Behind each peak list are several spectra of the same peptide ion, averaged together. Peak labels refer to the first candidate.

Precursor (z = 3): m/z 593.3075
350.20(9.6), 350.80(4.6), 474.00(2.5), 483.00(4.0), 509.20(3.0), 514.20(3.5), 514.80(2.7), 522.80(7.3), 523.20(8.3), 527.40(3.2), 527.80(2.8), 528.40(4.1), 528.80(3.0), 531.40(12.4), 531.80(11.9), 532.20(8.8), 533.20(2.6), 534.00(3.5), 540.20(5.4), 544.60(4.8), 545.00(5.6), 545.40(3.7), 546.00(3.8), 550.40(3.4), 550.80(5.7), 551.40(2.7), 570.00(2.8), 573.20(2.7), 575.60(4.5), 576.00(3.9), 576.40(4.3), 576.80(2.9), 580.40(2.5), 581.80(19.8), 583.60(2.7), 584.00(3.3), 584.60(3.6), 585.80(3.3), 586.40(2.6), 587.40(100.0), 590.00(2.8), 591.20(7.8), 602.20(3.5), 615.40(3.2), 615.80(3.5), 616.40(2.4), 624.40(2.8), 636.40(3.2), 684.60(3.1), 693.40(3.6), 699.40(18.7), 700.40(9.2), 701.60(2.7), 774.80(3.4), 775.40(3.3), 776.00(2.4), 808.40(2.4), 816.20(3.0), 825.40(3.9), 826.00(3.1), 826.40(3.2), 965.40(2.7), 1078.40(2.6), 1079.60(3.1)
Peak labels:
mz,ion
531.40,y5
699.40,y7 +PA
350.20,y7^2+
965.40,b9
1079.60,b10 +N
587.40,parent-H2O^3+
700.40,y7 13C
Top hit: GATYNTDNKNPATAVLK - 99%
Formula: C76H124N22O27 | Calculated monoisotopic mass: 1776.9006 Da | Share of listed intensity explained: 40% | Cleavages seen: 3 of 16

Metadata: Taxonomy: Danio rerio. The method of fragmentation was CID. Expect fragment mass errors of up to 0.5 m/z.